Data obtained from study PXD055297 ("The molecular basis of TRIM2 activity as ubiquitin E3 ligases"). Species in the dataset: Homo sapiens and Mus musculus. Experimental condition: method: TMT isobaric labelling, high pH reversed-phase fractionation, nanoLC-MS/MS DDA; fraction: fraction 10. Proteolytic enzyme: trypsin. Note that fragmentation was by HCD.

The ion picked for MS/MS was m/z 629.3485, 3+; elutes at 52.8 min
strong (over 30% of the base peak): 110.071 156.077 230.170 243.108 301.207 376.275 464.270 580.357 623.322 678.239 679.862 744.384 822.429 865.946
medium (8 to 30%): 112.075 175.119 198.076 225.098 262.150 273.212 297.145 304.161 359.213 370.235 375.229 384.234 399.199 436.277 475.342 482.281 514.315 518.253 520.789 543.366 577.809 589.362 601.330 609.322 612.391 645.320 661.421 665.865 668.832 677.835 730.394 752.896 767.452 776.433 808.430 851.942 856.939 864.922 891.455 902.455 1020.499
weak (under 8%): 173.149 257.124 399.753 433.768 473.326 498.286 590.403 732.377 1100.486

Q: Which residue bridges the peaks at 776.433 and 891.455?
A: Subtraction gives 115.022, which matches the residue mass of aspartate (D) (115.027).

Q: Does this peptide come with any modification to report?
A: Yes, it carries a TMT 6/10/11-plex tag on the N-terminus and a TMT 6/10/11-plex tag on K13.

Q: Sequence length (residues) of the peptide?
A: Length: 13 residues.

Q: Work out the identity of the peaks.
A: 376.275 (y1 +K(tmt)), 475.342 (y2 +V), 776.433 (y5 +DGE), 891.455 (y6 +D), 1020.499 (y7 +E), 543.366 (b3 +(tmt)-LSL), 767.452 (b5 +SH), 384.234 (b5²⁺), 433.768 (b6²⁺ +V), 498.286 (b7²⁺ +E), 612.391 (b4-H2O), 375.229 (b5-H2O²⁺), 110.071 (Imm-H), 230.170 (tag ion)

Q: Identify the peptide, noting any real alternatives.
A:
1. (tmt)-LSLSHVEDDGEVK(tmt), 99%

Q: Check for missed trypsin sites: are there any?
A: None.